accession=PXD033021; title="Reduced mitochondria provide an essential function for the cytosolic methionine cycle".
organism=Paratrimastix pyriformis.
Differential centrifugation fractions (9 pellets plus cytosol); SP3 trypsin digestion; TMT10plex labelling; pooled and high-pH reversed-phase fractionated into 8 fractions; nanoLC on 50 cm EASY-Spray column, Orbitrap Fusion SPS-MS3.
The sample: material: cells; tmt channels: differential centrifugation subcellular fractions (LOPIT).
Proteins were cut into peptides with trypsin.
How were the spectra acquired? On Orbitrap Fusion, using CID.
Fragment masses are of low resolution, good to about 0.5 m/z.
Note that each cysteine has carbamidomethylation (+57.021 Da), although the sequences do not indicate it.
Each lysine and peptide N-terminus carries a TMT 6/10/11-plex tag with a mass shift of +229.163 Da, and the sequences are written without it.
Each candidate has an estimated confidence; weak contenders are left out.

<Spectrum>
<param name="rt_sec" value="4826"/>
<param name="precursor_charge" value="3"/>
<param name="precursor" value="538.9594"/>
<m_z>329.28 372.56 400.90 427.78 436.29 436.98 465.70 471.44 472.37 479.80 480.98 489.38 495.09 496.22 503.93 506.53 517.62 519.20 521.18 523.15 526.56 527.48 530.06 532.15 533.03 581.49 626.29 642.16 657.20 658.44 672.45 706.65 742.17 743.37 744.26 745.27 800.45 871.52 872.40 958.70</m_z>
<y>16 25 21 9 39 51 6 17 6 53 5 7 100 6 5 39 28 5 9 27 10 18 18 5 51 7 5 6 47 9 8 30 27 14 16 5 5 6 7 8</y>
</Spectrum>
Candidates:
1) LSELAGASPEQQR: probable
Modified residues: only the fixed ones | Formula: C65[13C]4H116N19[15N]O24 | Monoisotopic mass: 1613.8576 Da | Precursor error: -0.8 ppm | Explained intensity: 46% | Cleavages seen: 5 of 12 | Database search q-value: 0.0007
Fragment ions:
657.20: y5
329.28: y5^2+
744.26: y6
372.56: y6^2+
872.40: y8
436.98: y8^2+
672.45: b4
800.45: b6
400.90: b6^2+
871.52: b7
436.29: b7^2+
479.80: b8^2+
519.20: b9-H2O^2+
533.03: prec-H2O^3+
745.27: y6 isotope